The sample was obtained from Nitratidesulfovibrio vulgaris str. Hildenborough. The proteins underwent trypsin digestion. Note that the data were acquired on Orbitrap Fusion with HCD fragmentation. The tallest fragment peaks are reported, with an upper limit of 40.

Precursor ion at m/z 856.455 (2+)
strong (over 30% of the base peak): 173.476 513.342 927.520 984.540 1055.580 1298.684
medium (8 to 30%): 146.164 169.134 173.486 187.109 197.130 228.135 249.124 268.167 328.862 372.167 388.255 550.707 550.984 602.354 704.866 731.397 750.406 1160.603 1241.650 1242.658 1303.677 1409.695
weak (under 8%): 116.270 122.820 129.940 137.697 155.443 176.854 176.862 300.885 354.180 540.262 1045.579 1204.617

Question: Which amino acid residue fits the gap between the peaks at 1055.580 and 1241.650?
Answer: The difference is 186.070, which corresponds to tryptophan (W), residue mass 186.079.

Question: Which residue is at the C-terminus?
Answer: That is lysine (K).

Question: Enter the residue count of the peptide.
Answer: The peptide is 16 residues long.

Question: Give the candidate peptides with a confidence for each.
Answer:
1) VSVQGWAGPVEVDQIK (firm, 99%)

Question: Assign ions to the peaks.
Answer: 169.134: internal-PV-CO | 187.109: b2 | 197.130: internal-PV | 228.135: internal-VQ | 268.167: b3-H2O | 372.167: internal-QGW | 388.255: y3 | 602.354: y5 | 704.866: y13-H2O++ | 731.397: y6 | 927.520: y8 | 984.540: y9 | 1055.580: y10 | 1241.650: y11 | 1298.684: y12

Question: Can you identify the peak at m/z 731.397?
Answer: The ion observed at m/z 731.397 is y6. It represents the last 6 residues (EVDQIK), charge 1+.

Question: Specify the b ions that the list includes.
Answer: b2.

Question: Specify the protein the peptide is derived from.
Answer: Uracil phosphoribosyltransferase (upp, Q72DA4), residues 52 to 67.

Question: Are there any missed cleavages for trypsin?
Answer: No, none.